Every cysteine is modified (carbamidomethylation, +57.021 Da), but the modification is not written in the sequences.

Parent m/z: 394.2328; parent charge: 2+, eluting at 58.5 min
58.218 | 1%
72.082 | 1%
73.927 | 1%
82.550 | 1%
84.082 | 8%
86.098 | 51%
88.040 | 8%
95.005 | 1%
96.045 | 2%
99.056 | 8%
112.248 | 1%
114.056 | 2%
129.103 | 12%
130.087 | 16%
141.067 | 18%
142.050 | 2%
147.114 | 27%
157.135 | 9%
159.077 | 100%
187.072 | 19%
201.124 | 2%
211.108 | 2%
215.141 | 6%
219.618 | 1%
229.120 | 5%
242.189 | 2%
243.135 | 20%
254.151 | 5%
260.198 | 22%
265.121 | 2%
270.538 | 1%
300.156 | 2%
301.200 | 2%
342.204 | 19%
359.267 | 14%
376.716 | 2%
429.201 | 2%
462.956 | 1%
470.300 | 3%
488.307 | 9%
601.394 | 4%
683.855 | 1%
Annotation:
- y1 +K, 147.114
- y2 +I, 260.198
- y3 +V, 359.267
- y4 +E, 488.307
- y5 +L, 601.394
- y5++, 301.200
- b2 +DA, 187.072
- b3 +L, 300.156
- b4 +E, 429.201
- y1-H2O, 129.103
- y1-NH3, 130.087
- y2-H2O, 242.189
- y4-H2O, 470.300
- a1, 88.040
- a2, 159.077
- int EV-CO, 201.124
- int EV-H2O, 211.108
- int LE-CO, 215.141
- int EV, 229.120
- int LE, 243.135
- int LEV, 342.204
- Imm-V, 72.082
- Imm-K-NH3, 84.082
- Imm-L/I, 86.098
Top hit: DALEVIK - 99%
Modified residues: none | Formula: C35H62N8O12 | Theoretical neutral mass: 786.4487 Da | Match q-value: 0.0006

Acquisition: Sample conditions: organism: Helicobacter pylori. The peptides result from digestion with trypsin.